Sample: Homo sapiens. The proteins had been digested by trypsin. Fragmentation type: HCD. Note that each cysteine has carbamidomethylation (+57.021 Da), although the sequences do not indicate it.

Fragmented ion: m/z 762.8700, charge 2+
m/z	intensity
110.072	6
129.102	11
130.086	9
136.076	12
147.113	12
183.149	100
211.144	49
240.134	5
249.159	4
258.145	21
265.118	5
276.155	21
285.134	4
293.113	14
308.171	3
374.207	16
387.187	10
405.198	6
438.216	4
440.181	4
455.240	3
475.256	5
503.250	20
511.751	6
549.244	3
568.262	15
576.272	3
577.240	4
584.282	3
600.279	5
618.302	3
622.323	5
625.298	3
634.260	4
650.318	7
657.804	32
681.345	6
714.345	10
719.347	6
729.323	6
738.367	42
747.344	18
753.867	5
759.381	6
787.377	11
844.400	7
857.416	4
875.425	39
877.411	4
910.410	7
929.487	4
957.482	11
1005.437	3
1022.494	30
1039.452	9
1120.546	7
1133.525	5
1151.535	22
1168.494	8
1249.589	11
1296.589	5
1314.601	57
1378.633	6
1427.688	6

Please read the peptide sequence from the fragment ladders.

The precursor ion (m/z 762.8700, charge 2+) has a neutral mass of 1523.725 Da.

y ions, from the C-terminus, starting at water plus a proton (19.018):
y1 147.113: +128.095 = K
y2 276.155: +129.042 = E
y3 405.198: +129.043 = E
y4 568.262: +163.064 = Y
y5 681.345: +113.083 = L/I
y6 738.367: +57.022 = G
y7 875.425: +137.058 = H
y8 1022.494: +147.069 = F
y9 1151.535: +129.041 = E
y10 1314.601: +163.066 = Y
y11 1427.688: +113.087 = L/I
Spacing between the final y ion and MH+: 97.04 = P

Start at 1.007 (a proton) and follow the b series from the N-terminus:
b2 211.144: +210.137 = a gap that may be L/I + P (this step gives no order)
b3 374.207: +163.063 = Y
b4 503.250: +129.043 = E
b5 650.318: +147.068 = F
b6 787.377: +137.059 = H
b7 844.400: +57.023 = G
b8 957.482: +113.082 = L/I
b9 1120.546: +163.064 = Y
b10 1249.589: +129.043 = E
b11 1378.633: +129.044 = E
Remainder from the last b ion to MH+ minus water: 128.09 = K

Answer: the peptide is PIYEFHGLYEEK, with calculated mass 1523.730 Da. These steps cannot tell L from I.

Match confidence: firm
Explained peaks: immonium H at 110.07; y1-18 at 129.10; y1-17 at 130.09; immonium Y at 136.08; y1 at 147.11; a2 at 183.15; b2 at 211.14; y2-18 at 258.15; internal YE-28 at 265.12; y2 at 276.16; internal FH at 285.13; internal YE at 293.11; internal HGL at 308.17; b3 at 374.21; y3-18 at 387.19; y3 at 405.20; y7^2 at 438.22; internal YEF at 440.18; internal FHGL at 455.24; a4 at 475.26; b4 at 503.25; y8^2 at 511.75; y4 at 568.26; y9^2 at 576.27; internal YEFH at 577.24; a5 at 622.32; b10^2 at 625.30; b5 at 650.32; y10^2 at 657.80; y5 at 681.35; y11^2 at 714.35; y6 at 738.37; precursor-18^2 at 753.87; a6 at 759.38; b6 at 787.38; b7 at 844.40; y7-18 at 857.42; y7 at 875.43; a8 at 929.49; b8 at 957.48; y8 at 1022.49; b9 at 1120.55; y9-18 at 1133.53; y9 at 1151.54; b10 at 1249.59; y10-18 at 1296.59; y10 at 1314.60; b11 at 1378.63; y11 at 1427.69